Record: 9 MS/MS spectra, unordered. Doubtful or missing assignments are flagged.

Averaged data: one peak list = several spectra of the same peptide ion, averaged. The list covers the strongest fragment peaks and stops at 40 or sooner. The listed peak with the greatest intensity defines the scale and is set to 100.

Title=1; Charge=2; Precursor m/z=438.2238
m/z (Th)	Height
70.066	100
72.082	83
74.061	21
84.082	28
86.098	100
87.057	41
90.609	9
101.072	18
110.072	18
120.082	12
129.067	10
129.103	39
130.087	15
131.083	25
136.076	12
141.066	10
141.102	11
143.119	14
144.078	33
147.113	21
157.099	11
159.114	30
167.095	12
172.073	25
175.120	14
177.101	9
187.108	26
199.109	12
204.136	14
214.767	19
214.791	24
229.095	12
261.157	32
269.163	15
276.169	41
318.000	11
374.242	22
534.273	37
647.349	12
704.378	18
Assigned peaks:
  84.082 imm. K-NH3
  86.098 imm. L/I
  87.057 a_1+
  129.103 y_1-H2O+
  130.087 y_1-NH3+
  144.078 a_2+
  147.113 y_1+
  172.073 b_2+
  187.108 y_2-NH3+
  204.136 y_2+
  229.095 b_3+
  261.157 y_3+
  374.242 y_4+
  534.273 y_5+
  704.378 y_7+
Best candidate: (+57.02)-GGGLC(+57.02)LGGK
Reliability: very strong, 99%
Calculated monoisotopic mass: 874.4331 Da

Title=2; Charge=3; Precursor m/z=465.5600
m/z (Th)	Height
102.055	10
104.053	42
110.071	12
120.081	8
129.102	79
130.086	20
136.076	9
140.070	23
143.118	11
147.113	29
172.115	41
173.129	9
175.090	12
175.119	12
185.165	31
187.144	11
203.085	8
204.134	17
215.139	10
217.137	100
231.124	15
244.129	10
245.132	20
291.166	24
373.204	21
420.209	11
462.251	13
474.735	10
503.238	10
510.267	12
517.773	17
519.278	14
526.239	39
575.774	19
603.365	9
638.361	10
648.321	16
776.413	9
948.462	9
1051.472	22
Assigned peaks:
  102.055 imm. E
  104.053 imm. M
  129.102 y_1-H2O+
  130.086 y_1-NH3+
  147.113 y_1+
  175.090 internal VC-CO
  203.085 internal VC
  204.134 y_2+
  217.137 a_2+
  244.129 internal DK
  245.132 b_2+
  291.166 y_3+
  420.209 y_4+
  474.735 y_9++
  519.278 y_5+
  526.239 y_10++
  575.774 y_11++
  648.321 y_6+
  776.413 y_7+
  948.462 y_9+
  1051.472 y_10+
Best candidate: MLVCGDKEVESGK
Reliability: very strong, 99%
Calculated monoisotopic mass: 1393.6581 Da

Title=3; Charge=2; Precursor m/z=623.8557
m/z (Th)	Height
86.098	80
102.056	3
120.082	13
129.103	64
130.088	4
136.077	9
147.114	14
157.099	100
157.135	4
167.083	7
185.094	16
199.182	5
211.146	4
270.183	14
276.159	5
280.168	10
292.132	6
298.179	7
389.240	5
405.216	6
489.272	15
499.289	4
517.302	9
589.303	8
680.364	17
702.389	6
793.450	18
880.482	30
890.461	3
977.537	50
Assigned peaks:
  86.098 imm. L/I
  102.056 imm. E
  129.103 a_1+
  130.088 y_1-NH3+
  136.077 imm. Y
  147.114 y_1+
  157.099 b_1+
  167.083 internal PS-H2O
  185.094 internal PS
  211.146 internal LP
  270.183 b_2+
  276.159 y_2+
  280.168 internal LPS-H2O
  292.132 internal YQ
  298.179 internal LPS
  389.240 y_3+
  405.216 internal LYQ
  489.272 y_8++
  499.289 y_4-H2O+
  517.302 y_4+
  589.303 internal PSLYQ
  680.364 y_5+
  702.389 internal PSLYQL
  793.450 y_6+
  880.482 y_7+
  977.537 y_8+
Best candidate: (+43.01)-LLPSLYQLEK
Reliability: very strong, 99%
Calculated monoisotopic mass: 1245.6969 Da

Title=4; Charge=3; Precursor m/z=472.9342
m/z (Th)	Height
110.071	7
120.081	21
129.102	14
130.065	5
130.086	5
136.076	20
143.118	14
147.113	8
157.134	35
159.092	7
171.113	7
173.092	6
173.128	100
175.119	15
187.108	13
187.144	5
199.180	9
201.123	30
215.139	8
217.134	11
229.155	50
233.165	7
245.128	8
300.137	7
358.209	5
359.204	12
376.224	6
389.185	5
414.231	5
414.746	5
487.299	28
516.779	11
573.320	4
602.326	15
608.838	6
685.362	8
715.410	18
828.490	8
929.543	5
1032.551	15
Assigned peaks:
  173.128 a_2+
  175.119 y_1+
  187.144 internal TL-CO
  201.123 b_2+
  215.139 internal TL
  358.209 y_6++
  359.204 y_3+
  389.185 internal AICT
  414.746 y_7++
  487.299 y_4+
  516.779 y_9++
  573.320 y_10++
  602.326 y_5+
  608.838 y_11++
  715.410 y_6+
  828.490 y_7+
  929.543 y_8+
  1032.551 y_9+
Best candidate: SLAICTLLDKPSR
Reliability: very strong, 99%
Calculated monoisotopic mass: 1415.7806 Da

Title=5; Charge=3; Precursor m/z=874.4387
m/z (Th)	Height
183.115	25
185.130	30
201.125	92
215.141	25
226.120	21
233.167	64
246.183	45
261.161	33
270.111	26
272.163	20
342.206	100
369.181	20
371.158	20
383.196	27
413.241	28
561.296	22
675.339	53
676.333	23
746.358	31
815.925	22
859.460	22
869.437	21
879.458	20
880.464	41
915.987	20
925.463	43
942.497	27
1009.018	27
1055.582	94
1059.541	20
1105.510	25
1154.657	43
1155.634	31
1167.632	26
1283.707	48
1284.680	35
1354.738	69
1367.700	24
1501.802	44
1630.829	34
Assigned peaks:
  201.125 a_2+
  246.183 y_2+
  342.206 b_3+
  413.241 b_4+
  561.296 y_5+
  675.339 y_6+
  676.333 y_6+ iso1
  859.460 y_8+
Best candidate: LDIATGETVEFAEVLM(+43.01)IANGEEVK
Reliability: strong, 90%
Calculated monoisotopic mass: 2620.2942 Da

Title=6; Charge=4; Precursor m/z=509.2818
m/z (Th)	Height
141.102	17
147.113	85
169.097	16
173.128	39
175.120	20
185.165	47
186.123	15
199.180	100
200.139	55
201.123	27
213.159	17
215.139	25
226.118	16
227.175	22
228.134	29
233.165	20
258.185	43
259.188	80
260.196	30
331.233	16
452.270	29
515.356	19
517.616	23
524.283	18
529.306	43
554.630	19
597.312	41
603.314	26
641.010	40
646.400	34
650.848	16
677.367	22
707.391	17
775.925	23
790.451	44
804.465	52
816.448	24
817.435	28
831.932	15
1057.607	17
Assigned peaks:
  147.113 y_1+
  199.180 a_2+
  200.139 internal IN-CO
  227.175 b_2+
  228.134 internal IN
  258.185 y_5++
  260.196 y_2+
  331.233 y_3+
  515.356 y_5+
  517.616 y_13+++
  529.306 y_9++
  603.314 y_15+++
  641.010 y_16+++
  646.400 y_6+
  650.848 y_11++
  707.391 y_12++
  775.925 y_13++
  1057.607 y_9+
Best candidate: IIEQHINEPEK(+57.02)MLAALK
Reliability: very weak, 35%
Also possible: IIEQHINEPEKM(+57.02)LAALK [very weak, 35%]; IIEQHINEPE(+57.02)KMLAALK [very weak, 30%]
The site of the modification is ambiguous.

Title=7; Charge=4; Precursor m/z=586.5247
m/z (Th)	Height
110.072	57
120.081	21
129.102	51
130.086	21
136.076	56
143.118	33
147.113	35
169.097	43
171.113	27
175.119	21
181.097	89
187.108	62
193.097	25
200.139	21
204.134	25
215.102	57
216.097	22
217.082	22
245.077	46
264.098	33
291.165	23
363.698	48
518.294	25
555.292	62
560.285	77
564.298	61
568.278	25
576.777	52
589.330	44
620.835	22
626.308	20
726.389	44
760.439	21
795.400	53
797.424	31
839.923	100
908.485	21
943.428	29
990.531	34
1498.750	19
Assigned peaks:
  110.072 imm. H
  129.102 y_1-H2O+
  130.086 y_1-NH3+
  147.113 y_1+
  187.108 a_2+
  204.134 y_2+
  215.102 b_2+
  291.165 y_3+
  363.698 y_7++
  518.294 y_5+
  589.330 y_6+
  620.835 y_13++
  726.389 y_7+
  797.424 y_8+
  1498.750 y_15+
Best candidate: VDENT(+42.01)PM(+15.99)EETASALAHAVQSGK
Reliability: very strong, 98%
Calculated monoisotopic mass: 2342.0696 Da

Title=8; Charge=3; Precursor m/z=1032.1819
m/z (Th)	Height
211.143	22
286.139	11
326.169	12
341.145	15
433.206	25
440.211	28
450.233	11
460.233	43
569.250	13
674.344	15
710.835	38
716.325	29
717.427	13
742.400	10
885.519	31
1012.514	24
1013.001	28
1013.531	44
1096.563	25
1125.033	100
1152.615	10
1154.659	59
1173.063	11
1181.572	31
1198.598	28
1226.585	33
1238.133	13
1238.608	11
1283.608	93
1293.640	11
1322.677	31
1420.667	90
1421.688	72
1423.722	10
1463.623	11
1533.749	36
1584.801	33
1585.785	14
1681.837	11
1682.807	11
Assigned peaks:
  433.206 b_4+
  460.233 y_4+
  674.344 b_6+
  1013.531 b_9+
  1322.677 y_24-H2O++
  1423.722 b_26-NH3++
Best candidate: FGLDQLLPENVEFIHGPGC(+57.02)PVCVLPMGR
Reliability: weak, 60%

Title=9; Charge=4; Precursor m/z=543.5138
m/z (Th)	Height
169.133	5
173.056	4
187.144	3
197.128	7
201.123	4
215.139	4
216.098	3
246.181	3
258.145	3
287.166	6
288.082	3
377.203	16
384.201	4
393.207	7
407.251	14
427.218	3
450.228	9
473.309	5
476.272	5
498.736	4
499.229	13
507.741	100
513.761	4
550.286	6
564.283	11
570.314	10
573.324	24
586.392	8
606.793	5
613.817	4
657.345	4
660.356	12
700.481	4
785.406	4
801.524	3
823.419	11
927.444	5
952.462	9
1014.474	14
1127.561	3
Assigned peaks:
  201.123 a_2+
  427.218 y_7-NH3++
  513.761 y_9++
  564.283 b_11-H2O++
  606.793 y_11++
  613.817 b_12-H2O++
  927.444 y_8+
Best candidate: VEADCRATLGEVGNAEHMLR
Reliability: weak, 60%

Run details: Species: Escherichia coli. Acquired with HCD fragmentation.